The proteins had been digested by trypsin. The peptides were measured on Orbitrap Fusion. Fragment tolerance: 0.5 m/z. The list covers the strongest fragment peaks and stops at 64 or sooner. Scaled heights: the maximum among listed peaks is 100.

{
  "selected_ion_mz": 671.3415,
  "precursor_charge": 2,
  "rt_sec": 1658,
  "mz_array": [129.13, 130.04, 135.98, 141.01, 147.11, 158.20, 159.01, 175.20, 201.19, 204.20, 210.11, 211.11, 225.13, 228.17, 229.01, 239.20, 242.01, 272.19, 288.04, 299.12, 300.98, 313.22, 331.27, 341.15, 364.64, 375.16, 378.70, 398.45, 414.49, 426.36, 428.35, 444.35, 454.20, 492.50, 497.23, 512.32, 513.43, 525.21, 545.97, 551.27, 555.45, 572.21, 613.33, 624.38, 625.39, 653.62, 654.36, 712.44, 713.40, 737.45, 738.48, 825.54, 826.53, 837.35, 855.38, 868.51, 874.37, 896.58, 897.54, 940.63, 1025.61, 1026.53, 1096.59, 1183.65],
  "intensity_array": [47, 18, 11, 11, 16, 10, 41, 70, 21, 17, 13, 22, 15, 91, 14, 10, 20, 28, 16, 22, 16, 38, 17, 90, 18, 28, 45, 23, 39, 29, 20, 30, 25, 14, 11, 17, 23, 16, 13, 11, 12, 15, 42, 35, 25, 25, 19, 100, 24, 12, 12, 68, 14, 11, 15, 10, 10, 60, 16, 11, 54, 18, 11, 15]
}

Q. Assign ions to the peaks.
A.
712.44  y_6
228.17  b_3-H2O
175.20  y_1
825.54  y_7
896.58  y_8
1025.61  y_9
613.33  y_5
159.01  b_2
375.16  y_3
713.40  y_6 iso1
513.43  y_9++
299.12  b_4-H2O
1026.53  y_9 iso1
512.32  y_4
897.54  y_8 iso1
1183.65  y_11
826.53  y_7 iso1
1096.59  y_10

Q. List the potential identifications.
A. ASSAEAIVTHAER
ID confidence: 99%

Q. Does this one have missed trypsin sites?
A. Zero missed sites.